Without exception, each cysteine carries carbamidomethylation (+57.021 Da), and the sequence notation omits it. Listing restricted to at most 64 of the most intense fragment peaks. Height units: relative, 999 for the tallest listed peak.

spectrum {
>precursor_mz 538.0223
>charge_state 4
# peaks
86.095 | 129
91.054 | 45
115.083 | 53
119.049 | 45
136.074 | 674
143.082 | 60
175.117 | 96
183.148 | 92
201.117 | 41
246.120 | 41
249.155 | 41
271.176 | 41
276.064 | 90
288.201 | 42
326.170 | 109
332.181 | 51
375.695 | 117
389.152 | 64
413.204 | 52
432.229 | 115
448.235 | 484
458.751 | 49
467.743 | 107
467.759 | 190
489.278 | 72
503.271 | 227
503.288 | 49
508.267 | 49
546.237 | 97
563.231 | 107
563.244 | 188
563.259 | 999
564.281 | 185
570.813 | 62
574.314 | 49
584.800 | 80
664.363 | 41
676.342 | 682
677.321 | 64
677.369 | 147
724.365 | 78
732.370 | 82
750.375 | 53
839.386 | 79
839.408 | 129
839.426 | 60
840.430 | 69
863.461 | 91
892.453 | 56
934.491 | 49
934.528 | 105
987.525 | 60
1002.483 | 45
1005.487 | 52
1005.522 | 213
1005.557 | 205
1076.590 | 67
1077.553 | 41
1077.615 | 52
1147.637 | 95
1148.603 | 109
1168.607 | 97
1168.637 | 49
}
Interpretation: AAPLDSIHSLAAYYIDCIR - 0.99
PTMs: only the fixed ones
Chemical formula: C96H149N25O29S
Monoisotopic mass: 2148.0674 Da
Precursor mass error: -3.4 ppm
Explained intensity: 58%
Bond coverage: 11 of 18
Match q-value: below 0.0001
From protein: Fatty acid synthase (FASN, P49327)
Protein positions: 2276-2294
Stretches of unproven order: P3-S9
Matched peaks: 175.117 (y1), 288.201 (y2), 448.235 (y3), 563.259 (y4), 676.342 (y5), 839.408 (y6), 1002.483 (y7), 143.082 (b2), 892.453 (b9), 1005.522 (b10), 503.271 (b10^2), 1076.590 (b11), 574.314 (b12^2), 271.176 (y2-NH3), 546.237 (y4-NH3), 732.370 (y12-H2O^2), 987.525 (b10-H2O), 276.064 (int(DC)), 326.170 (int(PLD)), 389.152 (int(IDC)), 413.204 (int(PLDS)), 86.095 (imm. L/I), 136.074 (imm. Y)

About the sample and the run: Organism(s): Homo sapiens. Conditions of this sample: material: induced pluripotent stem cells; strain: 32R1-P32. The protease here was trypsin. Instrument of acquisition: TripleTOF 5600.